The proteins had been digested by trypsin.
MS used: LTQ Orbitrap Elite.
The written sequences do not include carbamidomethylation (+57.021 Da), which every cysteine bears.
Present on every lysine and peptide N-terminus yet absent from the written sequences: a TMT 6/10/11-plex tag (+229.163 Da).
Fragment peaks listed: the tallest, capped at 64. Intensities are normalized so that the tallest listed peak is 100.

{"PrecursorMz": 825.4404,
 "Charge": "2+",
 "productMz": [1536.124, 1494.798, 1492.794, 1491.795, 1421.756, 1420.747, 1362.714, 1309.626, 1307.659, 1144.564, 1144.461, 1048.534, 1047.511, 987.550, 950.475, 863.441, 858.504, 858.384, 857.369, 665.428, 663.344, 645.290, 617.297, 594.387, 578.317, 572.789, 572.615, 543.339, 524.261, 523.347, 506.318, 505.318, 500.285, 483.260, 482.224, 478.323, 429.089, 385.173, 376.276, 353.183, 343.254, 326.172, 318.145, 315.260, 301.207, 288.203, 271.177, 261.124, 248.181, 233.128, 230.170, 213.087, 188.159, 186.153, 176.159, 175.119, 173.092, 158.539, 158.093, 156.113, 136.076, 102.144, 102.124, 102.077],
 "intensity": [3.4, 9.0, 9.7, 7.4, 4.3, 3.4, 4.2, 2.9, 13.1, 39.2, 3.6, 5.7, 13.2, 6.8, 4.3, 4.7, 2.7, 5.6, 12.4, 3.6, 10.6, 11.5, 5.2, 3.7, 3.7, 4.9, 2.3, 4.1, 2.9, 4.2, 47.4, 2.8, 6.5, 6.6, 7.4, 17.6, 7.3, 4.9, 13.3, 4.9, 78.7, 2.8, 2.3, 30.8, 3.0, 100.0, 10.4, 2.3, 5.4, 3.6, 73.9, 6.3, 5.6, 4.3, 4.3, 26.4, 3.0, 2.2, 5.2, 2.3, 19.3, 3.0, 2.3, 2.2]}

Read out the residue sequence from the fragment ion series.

Converting the precursor at m/z 825.4404 (2+) to neutral mass gives 1648.866 Da.

y series, C-terminal residue first, counted from water plus a proton (19.018):
y1 175.119: +156.101 = R
y2 288.203: +113.084 = L/I
y4 500.285: +212.082 = a gap that may be D + P (this step gives no order)
y5 663.344: +163.059 = Y
y7 863.441: +200.097 = a gap that may be A + E, or L/I + S, or T + V (this step gives no order)
y8 950.475: +87.034 = S
y9 1047.511: +97.036 = P
y10 1144.564: +97.053 = P
Step from the last y ion to MH+: 505.31 = a gap that may be L/I + Y, after taking off the terminal +229.16 (this step gives no order)

b ladder, read from the N-terminal end, beginning with a proton (1.007):
b1 343.254: +342.247 = L/I with the terminal +229.16
b2 506.318: +163.064 = Y
b 858.504: +352.186 = residues left unassigned
b 987.550: +129.046 = E

Given the precursor mass, the b ion at 858.504 and the y ion at 863.441 break bonds that are 71.06 apart: A

Putting the steps together: LYPPSAEY<gap 212.082>LR. This is not a full sequence. I and L are not distinguished.

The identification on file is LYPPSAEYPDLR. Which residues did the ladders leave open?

PD weighs 212.080, for the gap of 212.082.
Its calculated mass is 1648.866 Da, and the precursor gives 1648.866.

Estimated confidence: 99%
Ions assigned: 175.119 -> y1, 288.203 -> y2, 500.285 -> y4, 663.344 -> y5, 863.441 -> y7, 950.475 -> y8, 1047.511 -> y9, 524.261 -> y9^2+, 1144.564 -> y10, 572.789 -> y10^2+, 343.254 -> b1, 506.318 -> b2, 858.504 -> b6, 987.550 -> b7, 158.093 -> y1-17, 271.177 -> y2-17, 483.260 -> y4-17, 315.260 -> a1, 478.323 -> a2, 213.087 -> int. PD, 233.128 -> int. YP-28, 261.124 -> int. YP, 326.172 -> int. PDL, 353.183 -> int. PPSA, 385.173 -> int. PSAE, 482.224 -> int. PPSAE, 645.290 -> int. PPSAEY, 136.076 -> Imm-Y, 230.170 -> tag ion